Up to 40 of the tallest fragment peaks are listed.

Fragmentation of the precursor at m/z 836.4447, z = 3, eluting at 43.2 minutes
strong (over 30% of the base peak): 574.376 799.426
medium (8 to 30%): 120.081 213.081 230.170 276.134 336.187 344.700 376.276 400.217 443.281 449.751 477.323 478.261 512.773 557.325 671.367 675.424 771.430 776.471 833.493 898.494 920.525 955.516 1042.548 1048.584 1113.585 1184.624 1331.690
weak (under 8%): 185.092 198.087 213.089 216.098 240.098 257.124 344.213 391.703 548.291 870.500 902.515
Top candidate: (+229.16)-GGVNNQVGSAAFQQSGTTPTK(+229.16) - 99%
PTMs: a TMT 6/10/11-plex tag on the N-terminus and a TMT 6/10/11-plex tag on K21; Molecular formula: C101[13C]8H177N29[15N]2O36; Precursor mass error: -2.3 ppm; Intensity explained: 79%; Bond coverage: 19 of 20; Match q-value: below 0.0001; Source protein: Phycobiliprotein ApcE (apcE, P28035); Protein's organism: Synechococcus sp.; Order not shown by the fragments: G1-G2
Identified fragments: 376.276 (y1), 477.323 (y2), 574.376 (y3), 675.424 (y4), 776.471 (y5), 833.493 (y6), 920.525 (y7), 1048.584 (y8), 344.213 (b2), 443.281 (b3), 557.325 (b4), 671.367 (b5), 799.426 (b6), 898.494 (b7), 955.516 (b8), 1042.548 (b9), 1113.585 (b10), 1184.624 (b11), 1331.690 (b12), 902.515 (y7-H2O), 771.430 (a6), 870.500 (a7), 198.087 (int QS-H2O), 216.098 (int QS), 257.124 (int QQ), 276.134 (int FQ), 120.081 (immonium F), 230.170 (intact tag)

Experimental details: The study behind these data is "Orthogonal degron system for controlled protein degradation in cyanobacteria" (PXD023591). Sample from Synechococcus elongatus PCC 7942 = FACHB-805. The sample: strain: PCC 7942; method: TMT labelling, nanoLC-MS/MS Q Exactive HF-X, HCD DDA; mixed conditions: uninduced, 2 h induced, 4 h induced degron system (3 replicates each). The proteins had been digested by trypsin.